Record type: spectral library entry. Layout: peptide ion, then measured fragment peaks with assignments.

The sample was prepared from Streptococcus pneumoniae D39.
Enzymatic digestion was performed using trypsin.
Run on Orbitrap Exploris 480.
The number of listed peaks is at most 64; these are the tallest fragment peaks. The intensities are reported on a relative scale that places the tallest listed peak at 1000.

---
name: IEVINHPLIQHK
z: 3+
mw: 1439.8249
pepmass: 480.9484
Mz: [159.065, 215.139, 227.398, 229.116, 243.135, 284.172, 385.848, 436.267, 494.282, 530.896, 550.323, 589.351, 599.854, 664.375, 735.448, 736.461, 872.515, 915.537, 986.567, 1044.594]
intensity: [143, 505, 412, 216, 438, 192, 152, 222, 179, 153, 178, 164, 335, 292, 1000, 364, 167, 213, 231, 194]
ion: [null, "a2", null, "int EV", "b2", "y2", null, null, null, null, "y9^2+", null, "y10^2+", "y11^2+", "y6", null, "y7", null, "y8", null]
Conf.: 99%